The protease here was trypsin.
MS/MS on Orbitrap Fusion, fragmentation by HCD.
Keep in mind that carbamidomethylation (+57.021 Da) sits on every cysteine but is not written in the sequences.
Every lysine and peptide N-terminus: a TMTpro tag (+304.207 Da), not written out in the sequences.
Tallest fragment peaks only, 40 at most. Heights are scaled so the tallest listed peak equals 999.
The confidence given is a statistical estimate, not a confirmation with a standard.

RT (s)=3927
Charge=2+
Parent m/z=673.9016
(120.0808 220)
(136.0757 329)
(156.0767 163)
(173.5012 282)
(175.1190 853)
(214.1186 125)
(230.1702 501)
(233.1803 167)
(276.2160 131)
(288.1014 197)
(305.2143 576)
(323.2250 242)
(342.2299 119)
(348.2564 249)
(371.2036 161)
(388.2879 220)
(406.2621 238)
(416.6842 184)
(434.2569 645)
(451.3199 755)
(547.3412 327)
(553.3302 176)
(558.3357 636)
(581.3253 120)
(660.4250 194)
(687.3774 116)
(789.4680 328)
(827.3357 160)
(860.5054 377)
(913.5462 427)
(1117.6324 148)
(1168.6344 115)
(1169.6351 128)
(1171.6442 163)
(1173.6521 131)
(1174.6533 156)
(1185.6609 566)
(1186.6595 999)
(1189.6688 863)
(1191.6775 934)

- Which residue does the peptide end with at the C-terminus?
  Arginine, R.

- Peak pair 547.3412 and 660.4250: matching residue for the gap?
  Gap: 113.0838 | Match: leucine or isoleucine (L/I) | Residue mass: 113.0841

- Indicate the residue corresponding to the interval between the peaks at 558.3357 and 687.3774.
  Observed 129.0417, residue mass 129.0426, matched to glutamate (E).

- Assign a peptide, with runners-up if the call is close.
  ELLEAVNVR [confident, 99%]

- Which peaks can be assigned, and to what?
  175.1190: y1
558.3357: y5
687.3774: y6
913.5462: y8
434.2569: b1
547.3412: b2
660.4250: b3
789.4680: b4
860.5054: b5
371.2036: y3-NH3
406.2621: a1
305.2143: tag ion

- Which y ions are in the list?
  y1, y5, y6 and y8.

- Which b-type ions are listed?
  b1, b2, b3, b4 and b5.

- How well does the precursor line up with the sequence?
  theoretical_mz=673.9018; error=-0.3 ppm.